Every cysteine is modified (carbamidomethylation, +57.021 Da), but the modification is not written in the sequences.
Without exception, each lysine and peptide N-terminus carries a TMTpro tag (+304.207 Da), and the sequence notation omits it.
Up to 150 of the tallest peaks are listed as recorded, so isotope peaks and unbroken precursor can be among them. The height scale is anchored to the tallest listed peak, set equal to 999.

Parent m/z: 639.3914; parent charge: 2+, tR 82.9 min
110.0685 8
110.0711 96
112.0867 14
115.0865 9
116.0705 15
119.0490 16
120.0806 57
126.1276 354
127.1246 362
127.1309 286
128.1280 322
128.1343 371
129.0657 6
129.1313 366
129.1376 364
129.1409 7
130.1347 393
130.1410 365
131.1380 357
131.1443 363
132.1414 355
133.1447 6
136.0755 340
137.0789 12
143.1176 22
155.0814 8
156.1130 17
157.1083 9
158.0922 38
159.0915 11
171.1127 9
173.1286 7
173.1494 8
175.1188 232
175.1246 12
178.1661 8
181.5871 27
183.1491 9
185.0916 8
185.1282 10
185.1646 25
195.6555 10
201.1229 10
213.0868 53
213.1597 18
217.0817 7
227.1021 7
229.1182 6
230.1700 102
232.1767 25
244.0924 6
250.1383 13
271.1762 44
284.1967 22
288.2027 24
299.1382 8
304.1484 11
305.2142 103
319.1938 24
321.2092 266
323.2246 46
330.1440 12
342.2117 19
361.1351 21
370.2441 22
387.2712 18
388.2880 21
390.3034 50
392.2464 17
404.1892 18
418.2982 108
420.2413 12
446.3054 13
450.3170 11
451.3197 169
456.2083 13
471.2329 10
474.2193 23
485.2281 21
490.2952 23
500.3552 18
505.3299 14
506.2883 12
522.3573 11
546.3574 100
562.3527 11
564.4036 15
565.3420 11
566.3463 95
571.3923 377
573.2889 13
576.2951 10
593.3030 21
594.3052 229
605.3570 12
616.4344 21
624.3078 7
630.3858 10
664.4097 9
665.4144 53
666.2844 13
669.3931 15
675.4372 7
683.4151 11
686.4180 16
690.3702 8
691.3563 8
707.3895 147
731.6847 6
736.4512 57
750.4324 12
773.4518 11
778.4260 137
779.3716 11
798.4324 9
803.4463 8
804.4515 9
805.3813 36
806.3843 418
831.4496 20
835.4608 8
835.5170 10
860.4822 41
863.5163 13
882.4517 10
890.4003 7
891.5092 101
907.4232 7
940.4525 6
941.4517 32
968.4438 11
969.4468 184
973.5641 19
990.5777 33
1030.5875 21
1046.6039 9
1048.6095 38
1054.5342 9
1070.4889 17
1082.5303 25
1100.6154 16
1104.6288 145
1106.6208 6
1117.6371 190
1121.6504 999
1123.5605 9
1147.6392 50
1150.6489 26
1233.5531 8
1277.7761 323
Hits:
1. LSSDALVLR (0.99)
PTMs: only the fixed ones; Elemental formula: C50[13C]7H101N13[15N]2O17; Monoisotopic mass: 1276.7675 Da; Precursor mass error: +0.6 ppm; Share of listed intensity explained: 56%; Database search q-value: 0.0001; Protein: Ufm1-specific protease 2 (Ufsp2, Q99K23); Position in protein: 40-48; Taxon: Mus musculus; Measured neutral mass: 1276.768 Da
Fragment annotation:
112.0867  immonium R-17
126.1276  reporter ion
127.1246  reporter ion
127.1309  reporter ion
128.1280  reporter ion
128.1343  reporter ion
129.1313  reporter ion
129.1376  reporter ion
129.1409  reporter ion
130.1347  reporter ion
130.1410  reporter ion
131.1380  reporter ion
131.1443  reporter ion
132.1414  reporter ion
133.1447  reporter ion
157.1083  y1-18
158.0922  y1-17
175.1188  y1
271.1762  y2-17
284.1967  int ALV
288.2027  y2
305.2142  cleaved tag
361.1351  int SSDA
370.2441  y3-17
387.2712  y3
390.3034  a1
418.2982  b1
500.3552  y4
505.3299  b2
571.3923  y5
630.3858  precursor-18^2+
669.3931  y6-17
686.4180  y6
707.3895  b4
750.4324  a5
773.4518  y7
778.4260  b5
860.4822  y8
863.5163  a6
891.5092  b6
990.5777  b7
1277.7761  precursor
Likely co-fragmented peptide: SSDPDYLVAVDK, charge 3, m/z 639.69; its peaks: y1 451.3197, y2 566.3463, b3 594.3052, y3 665.4144, b4 691.3563, y4 736.4512, b5 806.3843, y5 835.5170, b6 969.4468, b7 1082.5303

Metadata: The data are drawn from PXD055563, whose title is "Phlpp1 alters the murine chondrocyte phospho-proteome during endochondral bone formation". Organism: Mus musculus. Recorded for this sample: material: chondrocytes; extract: total protein (unenriched); fraction: 08. The sample was digested using trypsin. Mass spectrometer: Orbitrap Fusion Lumos.